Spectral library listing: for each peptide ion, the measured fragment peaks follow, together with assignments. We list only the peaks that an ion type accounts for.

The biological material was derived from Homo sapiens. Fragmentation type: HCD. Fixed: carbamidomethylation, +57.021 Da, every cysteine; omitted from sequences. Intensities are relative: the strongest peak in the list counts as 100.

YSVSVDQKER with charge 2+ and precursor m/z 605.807
1) [136.076,35] = imm. Y
2) [159.113,18] = internal-SV-CO
3) [175.119,17] = y(1)
4) [187.108,13] = internal-SV
5) [223.108,28] = a(2)
6) [224.109,2] = a(2) 13C
7) [233.092,18] = b(2)-H2O
8) [244.093,1] = internal-DQ
9) [251.103,25] = b(2)
10) [256.130,5] = internal-SVS-H2O
11) [274.141,2] = internal-SVS
12) [287.139,3] = y(2)-NH3
13) [302.135,2] = internal-SVD
14) [304.162,13] = y(2)
15) [332.161,15] = b(3)-H2O
16) [338.174,3] = y(5)^2+
17) [350.172,2] = b(3)
18) [387.709,6] = y(6)^2+
19) [419.192,8] = b(4)-H2O
20) [431.227,22] = y(7)^2+
21) [432.258,6] = y(3)
22) [437.208,2] = b(4)
23) [471.753,2] = y(8)-H2O^2+
24) [480.760,17] = y(8)^2+
25) [524.276,6] = y(9)^2+
26) [524.778,7] = y(9)^2+ 13C
27) [542.306,9] = y(4)-H2O
28) [543.293,9] = y(4)-NH3
29) [560.316,48] = y(4)
30) [596.803,2] = precursor-H2O^2+
31) [658.318,6] = y(5)-NH3
32) [675.344,52] = y(5)
33) [774.411,29] = y(6)
34) [843.431,2] = y(7)-H2O
35) [861.445,100] = y(7)
36) [960.512,29] = y(8)
37) [1047.538,13] = y(9)
Estimated confidence: very high, 99%

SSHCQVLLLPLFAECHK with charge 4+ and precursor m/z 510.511
1) [110.071,41] = imm. H
2) [120.081,38] = imm. F
3) [129.102,21] = y(1)-H2O
4) [130.086,5] = y(1)-NH3
5) [133.043,10] = imm. C(cam)
6) [147.112,14] = y(1)
7) [183.149,87] = internal-LP-CO
8) [199.180,54] = internal-LL-CO
9) [211.143,55] = internal-LP
10) [213.159,3] = internal-VL
11) [227.175,44] = internal-LL
12) [266.161,4] = y(2)-H2O
13) [284.171,12] = y(2)
14) [289.096,4] = internal-CQ
15) [292.099,4] = b(5)-NH3^2+
16) [298.095,5] = internal-HC
17) [300.613,13] = b(5)^2+
18) [312.129,12] = b(3)
19) [313.638,4] = y(5)-H2O^2+
20) [324.226,3] = internal-LLP
21) [334.499,8] = y(8)^3+
22) [350.146,9] = b(6)^2+
23) [358.210,9] = internal-PLF
24) [406.690,3] = b(7)^2+
25) [429.247,3] = internal-PLFA
26) [444.201,14] = y(3)
27) [452.721,5] = y(7)^2+
28) [472.160,12] = b(4)
29) [501.246,100] = y(8)^2+
30) [557.789,23] = y(9)^2+
31) [573.243,12] = y(4)
32) [600.217,37] = b(5)
33) [644.279,38] = y(5)
34) [671.295,5] = a(6)
35) [682.261,5] = b(6)-NH3
36) [699.287,42] = b(6)
37) [773.339,4] = y(6)-H2O
38) [791.347,76] = y(6)
39) [812.370,19] = b(7)
40) [904.431,27] = y(7)
41) [925.449,13] = b(8)
42) [1001.484,49] = y(8)
Estimated confidence: very high, 99%

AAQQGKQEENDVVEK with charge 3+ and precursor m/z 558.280
1) [129.102,100] = y(1)-H2O
2) [130.086,36] = y(1)-NH3
3) [143.082,78] = b(2)
4) [147.113,61] = y(1)
5) [258.145,30] = y(2)-H2O
6) [271.140,14] = b(3)
7) [276.155,43] = y(2)
8) [375.224,36] = y(3)
9) [456.219,12] = b(5)
10) [474.293,13] = y(4)
11) [629.300,12] = y(11)-NH3^2+
12) [637.816,80] = y(11)^2+
13) [692.830,30] = y(12)-H2O^2+
14) [693.332,66] = y(12)-NH3^2+
15) [701.844,43] = y(12)^2+
16) [703.364,47] = y(6)
17) [756.864,34] = y(13)-H2O^2+
18) [757.362,88] = y(13)-NH3^2+
19) [765.868,27] = y(13)^2+
20) [832.407,14] = y(7)
21) [961.446,24] = y(8)
22) [1089.514,12] = y(9)
Estimated confidence: very high, 99%

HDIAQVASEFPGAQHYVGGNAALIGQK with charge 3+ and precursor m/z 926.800
1) [201.123,12] = internal-DI-CO
2) [228.132,6] = internal-QV
3) [229.118,5] = internal-DI
4) [235.081,6] = b(2)-H2O
5) [253.093,100] = b(2)
6) [258.144,6] = y(2)-NH3
7) [313.188,8] = internal-IAQ
8) [332.193,48] = y(3)
9) [348.165,32] = b(3)-H2O
10) [354.174,8] = internal-PGAQ
11) [366.175,31] = b(3)
12) [437.212,28] = b(4)
13) [445.277,25] = y(4)
14) [558.361,7] = y(5)
15) [565.270,36] = b(5)
16) [664.341,39] = b(6)
17) [735.376,24] = b(7)
18) [794.884,8] = b(15)^2+
19) [840.940,44] = y(17)^2+
20) [928.519,63] = y(10)
21) [1027.588,34] = y(11)
22) [1098.514,10] = b(10)
23) [1190.648,37] = y(12)
24) [1451.697,26] = b(14)
25) [1680.859,13] = y(17)
Estimated confidence: very high, 99%

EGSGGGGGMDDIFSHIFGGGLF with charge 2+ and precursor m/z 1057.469
1) [279.170,26] = y(2)
2) [285.155,81] = internal-GGGL
3) [313.114,29] = b(4)-H2O
4) [370.136,47] = b(5)-H2O
5) [427.156,67] = b(6)-H2O
6) [450.235,28] = y(5)
7) [484.176,67] = b(7)-H2O
8) [485.248,37] = internal-IFSH
9) [541.199,100] = b(8)-H2O
10) [597.303,51] = y(6)
11) [672.237,36] = b(9)-H2O
12) [702.779,25] = b(15)^2+
13) [847.450,40] = y(8)
14) [916.461,39] = y(9)-H2O
15) [934.476,57] = y(9)
16) [1081.546,96] = y(10)
17) [1194.630,30] = y(11)
18) [1309.652,47] = y(12)
19) [1404.548,36] = b(15)
20) [1424.676,65] = y(13)
21) [1499.638,29] = b(16)-H2O
22) [1517.638,41] = b(16)
23) [1612.752,39] = y(15)
24) [1646.691,25] = b(17)-H2O
25) [1647.694,30] = b(17)-H2O 13C
26) [1664.711,44] = b(17)
27) [1669.780,30] = y(16)
28) [1726.787,28] = y(17)
29) [1817.750,26] = b(20)-H2O
Estimated confidence: very high, 99%

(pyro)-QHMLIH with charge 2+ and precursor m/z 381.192
1) [110.072,57] = imm. H
2) [156.077,100] = y(1)
3) [217.137,3] = internal-ML-CO
4) [221.103,44] = a(2)
5) [245.131,4] = internal-ML
6) [249.098,80] = b(2)
7) [251.150,3] = y(2)-H2O
8) [269.162,22] = y(2)
9) [325.677,3] = y(5)^2+
10) [352.144,3] = a(3)
11) [465.229,10] = a(4)
12) [493.223,16] = b(4)
13) [513.287,14] = y(4)
Estimated confidence: high, 90%